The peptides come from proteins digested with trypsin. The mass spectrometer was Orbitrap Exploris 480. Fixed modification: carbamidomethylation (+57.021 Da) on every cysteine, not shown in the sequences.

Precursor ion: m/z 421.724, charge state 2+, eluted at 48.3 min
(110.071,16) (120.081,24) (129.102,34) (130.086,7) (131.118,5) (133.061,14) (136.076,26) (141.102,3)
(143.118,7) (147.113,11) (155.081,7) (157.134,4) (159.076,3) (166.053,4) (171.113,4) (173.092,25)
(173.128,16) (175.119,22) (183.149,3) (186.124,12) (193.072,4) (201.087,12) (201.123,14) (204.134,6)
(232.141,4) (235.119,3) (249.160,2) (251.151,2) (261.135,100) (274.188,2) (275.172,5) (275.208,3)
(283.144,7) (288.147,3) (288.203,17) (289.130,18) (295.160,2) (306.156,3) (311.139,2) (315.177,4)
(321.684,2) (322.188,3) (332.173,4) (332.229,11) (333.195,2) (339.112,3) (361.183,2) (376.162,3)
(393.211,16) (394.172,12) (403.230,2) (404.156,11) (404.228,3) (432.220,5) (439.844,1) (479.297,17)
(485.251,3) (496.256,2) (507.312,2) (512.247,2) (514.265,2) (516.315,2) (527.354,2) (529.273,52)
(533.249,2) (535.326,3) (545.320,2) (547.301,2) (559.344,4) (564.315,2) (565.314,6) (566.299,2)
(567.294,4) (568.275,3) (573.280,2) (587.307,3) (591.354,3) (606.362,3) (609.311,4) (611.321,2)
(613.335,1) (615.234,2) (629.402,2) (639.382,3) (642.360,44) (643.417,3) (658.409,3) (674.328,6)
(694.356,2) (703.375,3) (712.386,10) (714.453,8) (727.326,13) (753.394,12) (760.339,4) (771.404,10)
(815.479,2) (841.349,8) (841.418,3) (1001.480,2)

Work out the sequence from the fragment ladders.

The 2+ precursor at m/z 421.724 corresponds to a neutral mass of 841.433 Da.

y series, read from the C-terminus, beginning at water plus a proton (19.018):
y1 147.113: +128.095 = K
y2 275.208: +128.095 = K
y3 332.229: +57.021 = G
y4 479.297: +147.068 = F
y5 642.360: +163.063 = Y
y6 771.404: +129.044 = E
Step from the final y ion to the whole peptide (MH+): 71.04 = A

The matched sequence, AEYFGKK, has a theoretical mass of 841.433 Da.

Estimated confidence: 0.98
Marked peaks:
y1 147.113
y2 275.208
y3 332.229
y4 479.297
y5 642.360
y5(2+) 321.684
y6 771.404
b2 201.087
y1-H2O 129.102
y1-NH3 130.086
y6-H2O 753.394
a2 173.092
internal FGK 333.195
internal YFGK 496.256
imm F 120.081
imm Y 136.076